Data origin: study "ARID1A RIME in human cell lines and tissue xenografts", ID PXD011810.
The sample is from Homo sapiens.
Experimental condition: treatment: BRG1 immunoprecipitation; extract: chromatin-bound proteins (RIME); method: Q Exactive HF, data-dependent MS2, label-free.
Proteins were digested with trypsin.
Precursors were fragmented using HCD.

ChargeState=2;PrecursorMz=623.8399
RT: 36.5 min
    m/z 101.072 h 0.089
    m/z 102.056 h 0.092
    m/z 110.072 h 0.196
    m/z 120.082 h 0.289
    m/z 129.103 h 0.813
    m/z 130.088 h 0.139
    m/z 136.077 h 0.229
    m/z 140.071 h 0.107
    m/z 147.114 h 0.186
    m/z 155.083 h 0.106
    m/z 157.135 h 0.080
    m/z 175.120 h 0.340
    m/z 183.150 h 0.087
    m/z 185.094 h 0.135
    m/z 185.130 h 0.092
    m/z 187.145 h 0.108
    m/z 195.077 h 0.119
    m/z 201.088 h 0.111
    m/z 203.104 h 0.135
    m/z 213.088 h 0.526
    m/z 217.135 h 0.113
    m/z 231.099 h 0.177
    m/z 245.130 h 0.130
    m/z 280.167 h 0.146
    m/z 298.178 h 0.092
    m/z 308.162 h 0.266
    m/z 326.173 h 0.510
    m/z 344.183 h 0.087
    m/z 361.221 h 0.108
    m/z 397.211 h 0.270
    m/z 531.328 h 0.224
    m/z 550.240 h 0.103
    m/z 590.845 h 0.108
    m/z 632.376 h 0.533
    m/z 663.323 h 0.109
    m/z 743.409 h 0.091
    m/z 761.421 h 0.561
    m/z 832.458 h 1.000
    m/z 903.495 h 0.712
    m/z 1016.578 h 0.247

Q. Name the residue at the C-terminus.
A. R (arginine).

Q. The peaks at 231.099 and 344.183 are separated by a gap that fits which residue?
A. The distance between the peaks is 113.084, which fits the residue mass of leucine or isoleucine (L/I), 113.084.

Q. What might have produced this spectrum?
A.
1. ETLAAETGLSVR (confidence 99%)

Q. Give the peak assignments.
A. 102.056: a1+, 157.135: int LA-CO, 175.120: y1+, 185.130: int LA, 201.088: int AE, 203.104: a2+, 213.088: b2-H2O+, 231.099: b2+, 326.173: b3-H2O+, 344.183: b3+, 361.221: y3+, 397.211: b4-H2O+, 531.328: y5+, 632.376: y6+, 743.409: y7-H2O+, 761.421: y7+, 832.458: y8+, 903.495: y9+, 1016.578: y10+

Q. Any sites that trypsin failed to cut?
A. None present.

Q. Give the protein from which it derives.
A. LIM homeobox transcription factor 1-alpha (LMX1A, Q8TE12), residues 226 to 237 (shared; other genes: 1).

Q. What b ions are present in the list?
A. b2 and b3.

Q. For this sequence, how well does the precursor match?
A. Calculation gives m/z 623.8355, hence an error of +7.0 ppm.